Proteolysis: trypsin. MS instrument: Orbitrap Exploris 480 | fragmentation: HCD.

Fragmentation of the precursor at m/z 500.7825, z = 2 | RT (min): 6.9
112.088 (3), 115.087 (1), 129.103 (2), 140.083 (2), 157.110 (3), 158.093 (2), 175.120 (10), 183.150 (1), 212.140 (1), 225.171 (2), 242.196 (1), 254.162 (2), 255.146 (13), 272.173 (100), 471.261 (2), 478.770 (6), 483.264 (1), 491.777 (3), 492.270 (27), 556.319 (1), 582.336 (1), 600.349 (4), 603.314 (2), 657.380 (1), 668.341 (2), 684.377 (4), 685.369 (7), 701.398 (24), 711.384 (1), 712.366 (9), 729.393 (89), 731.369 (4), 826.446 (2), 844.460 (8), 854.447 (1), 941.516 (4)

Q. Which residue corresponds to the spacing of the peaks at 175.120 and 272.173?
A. Peak-to-peak difference 97.053; matches proline (P), residue mass 97.053.

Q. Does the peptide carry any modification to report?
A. No, none to report.

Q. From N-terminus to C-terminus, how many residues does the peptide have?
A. 8 amino acid residues.

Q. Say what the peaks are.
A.
175.120  y1 +R
272.173  y2 +P
603.314  y5 +TTE
731.369  y6 +Q
844.460  y7 +I
600.349  b5
729.393  b6 +E
826.446  b7 +P
157.110  y1-H2O
158.093  y1-NH3
254.162  y2-H2O
255.146  y2-NH3
582.336  b5-H2O
711.384  b6-H2O
712.366  b6-NH3
242.196  a2
701.398  a6
491.777  prec-H2O++
492.270  prec-NH3++
112.088  imm. R-NH3

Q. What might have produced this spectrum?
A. RIQTTEPR - 99%

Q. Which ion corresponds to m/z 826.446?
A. Assignment for m/z 826.446: b7, i.e. the first 7 residues (RIQTTEP), charge 1+.